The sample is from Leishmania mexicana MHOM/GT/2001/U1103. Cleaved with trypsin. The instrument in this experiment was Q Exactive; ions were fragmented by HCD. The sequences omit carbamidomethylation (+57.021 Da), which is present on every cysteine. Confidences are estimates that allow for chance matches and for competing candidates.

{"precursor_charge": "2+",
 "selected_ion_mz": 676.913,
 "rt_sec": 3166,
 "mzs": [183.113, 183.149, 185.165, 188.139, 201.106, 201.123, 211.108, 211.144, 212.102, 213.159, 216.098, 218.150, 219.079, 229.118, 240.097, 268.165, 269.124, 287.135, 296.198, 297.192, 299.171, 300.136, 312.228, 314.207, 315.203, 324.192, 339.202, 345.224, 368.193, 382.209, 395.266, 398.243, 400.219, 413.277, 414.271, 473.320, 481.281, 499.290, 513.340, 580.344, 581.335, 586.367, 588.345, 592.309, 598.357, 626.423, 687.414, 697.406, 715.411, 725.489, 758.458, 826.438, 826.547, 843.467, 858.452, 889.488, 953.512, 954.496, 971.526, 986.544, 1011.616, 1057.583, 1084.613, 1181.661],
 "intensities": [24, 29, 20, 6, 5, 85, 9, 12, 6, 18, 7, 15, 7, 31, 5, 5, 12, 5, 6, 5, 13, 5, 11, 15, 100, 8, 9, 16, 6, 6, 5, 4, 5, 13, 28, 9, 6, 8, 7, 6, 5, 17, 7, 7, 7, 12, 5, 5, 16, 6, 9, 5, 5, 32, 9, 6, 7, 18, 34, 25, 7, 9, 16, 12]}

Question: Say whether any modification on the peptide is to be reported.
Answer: No, none to report.

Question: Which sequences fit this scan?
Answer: EVLGQTVLVVPAK (0.99)

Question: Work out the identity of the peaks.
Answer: 201.123 [a2]; 211.108 [b2-H2O]; 218.150 [y2]; 229.118 [b2]; 268.165 [int(VPA)]; 269.124 [int(GQT-H2O)]; 287.135 [int(GQT)]; 296.198 [int(VVP)]; 297.192 [y3-H2O]; 299.171 [int(LGQ)]; 312.228 [int(VLV)]; 314.207 [a3]; 315.203 [y3]; 324.192 [b3-H2O]; 398.243 [int(VLGQ)]; 400.219 [int(LGQT)]; 413.277 [int(TVLV)]; 414.271 [y4]; 513.340 [y5]; 626.423 [y6]; 725.489 [y7]; 1011.616 [y10]
Further peaks fit a co-eluting peptide: VISQNSDLLAPMAVDAVRK/3 at m/z 676.37, with 213.159 [b2]; 473.320 [y4]; 588.345 [y5]; 687.414 [y6]; 889.488 [y8]; 986.544 [y9]; 1057.583 [y10]